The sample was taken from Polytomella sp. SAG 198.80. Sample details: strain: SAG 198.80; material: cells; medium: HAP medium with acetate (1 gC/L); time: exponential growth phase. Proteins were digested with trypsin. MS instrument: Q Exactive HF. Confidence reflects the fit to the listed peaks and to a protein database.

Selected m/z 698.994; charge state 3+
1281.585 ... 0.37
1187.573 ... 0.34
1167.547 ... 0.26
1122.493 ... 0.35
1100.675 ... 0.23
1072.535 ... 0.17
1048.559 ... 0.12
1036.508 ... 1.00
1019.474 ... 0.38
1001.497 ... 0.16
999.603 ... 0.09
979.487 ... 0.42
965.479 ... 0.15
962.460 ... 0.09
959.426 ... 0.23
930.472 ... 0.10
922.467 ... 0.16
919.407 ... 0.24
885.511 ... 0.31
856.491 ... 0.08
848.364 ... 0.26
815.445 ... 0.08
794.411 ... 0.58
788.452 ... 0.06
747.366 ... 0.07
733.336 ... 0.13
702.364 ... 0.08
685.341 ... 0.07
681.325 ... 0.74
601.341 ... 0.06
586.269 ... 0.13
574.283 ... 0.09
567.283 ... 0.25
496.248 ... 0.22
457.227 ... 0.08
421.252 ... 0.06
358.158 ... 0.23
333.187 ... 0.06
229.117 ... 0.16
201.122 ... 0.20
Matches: {"DLEVEVENMGGQLNAYTGR": "99%"}
PTMs: none
Calculated monoisotopic mass: 2093.9688 Da
Explained intensity: 61%
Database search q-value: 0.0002
Protein match: mitochondrial processing peptidase (PPAR00522_LOCUS13793, A0A7S0V6E6)
Protein positions: 119-137
Residues the ladder does not order: D1-L2, T17-R19
Labelled peaks:
y3	333.187
y4	496.248
y5	567.283
y6	681.325
y7	794.411
y8	922.467
y9	979.487
y10	1036.508
y11	1167.547
y12	1281.585
b2	229.117
b3	358.158
b4	457.227
b5	586.269
b6	685.341
y9-NH3	962.460
y10-NH3	1019.474
a2	201.122